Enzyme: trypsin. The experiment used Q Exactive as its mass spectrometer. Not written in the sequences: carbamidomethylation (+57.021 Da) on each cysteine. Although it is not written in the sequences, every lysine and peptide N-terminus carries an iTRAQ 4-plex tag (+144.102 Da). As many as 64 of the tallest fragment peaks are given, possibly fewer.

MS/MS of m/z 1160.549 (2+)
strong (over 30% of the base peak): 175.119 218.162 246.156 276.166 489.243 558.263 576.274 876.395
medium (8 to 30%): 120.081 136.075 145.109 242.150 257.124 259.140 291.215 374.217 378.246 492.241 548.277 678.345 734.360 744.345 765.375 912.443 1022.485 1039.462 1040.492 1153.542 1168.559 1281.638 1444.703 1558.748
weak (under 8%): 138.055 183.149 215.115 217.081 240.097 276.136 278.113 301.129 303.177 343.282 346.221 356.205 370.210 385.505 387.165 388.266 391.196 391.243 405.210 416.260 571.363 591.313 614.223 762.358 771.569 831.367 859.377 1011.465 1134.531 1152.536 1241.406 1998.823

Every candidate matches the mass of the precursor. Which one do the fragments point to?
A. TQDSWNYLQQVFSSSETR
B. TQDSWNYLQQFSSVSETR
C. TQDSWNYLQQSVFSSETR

B, TQDSWNYLQQFSSVSETR.

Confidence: high, 99%
Assignments:
mz,ion
120.08,Imm-F
136.08,Imm-Y
145.11,whole tag
175.12,y1
217.08,internal SE
218.16,a1
242.15,internal LQ
246.16,b1
257.12,internal QQ
259.14,y2-NH3
276.14,internal QF
276.17,y2
278.11,internal NY
301.13,internal WN
346.22,a2
356.21,b2-H2O
370.21,internal LQQ
374.22,b2
391.20,internal NYL
405.21,y3
489.24,b3
492.24,y4
548.28,a4
558.26,b4-H2O
576.27,b4
591.31,y5
678.35,y6
734.36,a5
744.35,b5-H2O
762.36,b5
765.38,y7
859.38,b6-NH3
876.40,b6
912.44,y8
1011.47,a7
1022.49,y9-H2O
1039.46,b7
1040.49,y9
1134.53,b8-H2O
1152.54,b8
1153.54,b8 M+1
1168.56,y10
1281.64,y11
1444.70,y12
1558.75,y13